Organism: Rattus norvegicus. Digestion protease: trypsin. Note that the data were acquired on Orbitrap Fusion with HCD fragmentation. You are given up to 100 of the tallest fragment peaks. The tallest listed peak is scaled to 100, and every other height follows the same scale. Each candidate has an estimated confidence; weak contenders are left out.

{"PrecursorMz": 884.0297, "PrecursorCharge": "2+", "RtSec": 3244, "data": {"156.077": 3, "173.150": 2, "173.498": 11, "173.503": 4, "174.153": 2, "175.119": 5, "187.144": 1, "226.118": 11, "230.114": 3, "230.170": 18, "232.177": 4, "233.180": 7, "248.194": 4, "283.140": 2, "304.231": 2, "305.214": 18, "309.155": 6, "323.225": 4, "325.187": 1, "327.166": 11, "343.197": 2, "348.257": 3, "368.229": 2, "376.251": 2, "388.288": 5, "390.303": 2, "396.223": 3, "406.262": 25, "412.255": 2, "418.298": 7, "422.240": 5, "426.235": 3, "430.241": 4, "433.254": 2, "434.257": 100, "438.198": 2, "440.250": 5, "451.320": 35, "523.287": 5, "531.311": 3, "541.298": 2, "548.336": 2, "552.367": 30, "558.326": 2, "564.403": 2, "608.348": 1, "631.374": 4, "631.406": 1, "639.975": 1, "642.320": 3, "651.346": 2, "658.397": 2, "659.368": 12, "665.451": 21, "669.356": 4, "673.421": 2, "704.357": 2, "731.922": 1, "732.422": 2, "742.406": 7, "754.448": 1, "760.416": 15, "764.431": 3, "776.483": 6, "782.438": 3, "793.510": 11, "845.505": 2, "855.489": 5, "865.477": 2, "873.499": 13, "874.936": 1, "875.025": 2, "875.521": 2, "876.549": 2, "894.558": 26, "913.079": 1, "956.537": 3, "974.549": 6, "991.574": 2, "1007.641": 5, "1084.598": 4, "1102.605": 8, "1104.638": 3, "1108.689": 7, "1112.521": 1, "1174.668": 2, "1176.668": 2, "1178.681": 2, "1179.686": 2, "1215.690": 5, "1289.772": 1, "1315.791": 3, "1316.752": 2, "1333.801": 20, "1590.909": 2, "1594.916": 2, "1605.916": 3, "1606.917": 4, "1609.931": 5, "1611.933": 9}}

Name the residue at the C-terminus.
K, lysine.

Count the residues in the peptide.
Its length is 10 residues.

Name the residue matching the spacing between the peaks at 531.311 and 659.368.
The step is 128.057; glutamine (Q) has residue mass 128.059 and matches it.

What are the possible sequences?
1) (+304.21)-EPQTITQLTK(+304.21) (confidence 99%)

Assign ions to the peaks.
- 226.12: PQ internal
- 230.11: QT internal
- 305.21: intact tag
- 309.16: PQT-H2O internal
- 325.19: QTI-H2O internal
- 327.17: PQT internal
- 343.20: QTI internal
- 406.26: a1+
- 434.26: b1+
- 440.25: PQTI internal
- 451.32: y1+
- 531.31: b2+
- 541.30: PQTIT internal
- 552.37: y2+
- 631.37: a3+
- 658.40: y9-H2O++
- 659.37: b3+
- 665.45: y3+
- 669.36: PQTITQ internal
- 732.42: a4+
- 742.41: b4-H2O+
- 760.42: b4+
- 776.48: y4-NH3+
- 793.51: y4+
- 845.51: a5+
- 855.49: b5-H2O+
- 873.50: b5+
- 875.03: prec-H2O++
- 875.52: prec-NH3++
- 876.55: y5-H2O+
- 894.56: y5+
- 956.54: b6-H2O+
- 974.55: b6+
- 1007.64: y6+
- 1084.60: b7-H2O+
- 1102.61: b7+
- 1108.69: y7+
- 1215.69: b8+
- 1315.79: y9-H2O+
- 1333.80: y9+

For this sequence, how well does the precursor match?
The m/z calculates to 884.0290, so the error is +0.8 ppm.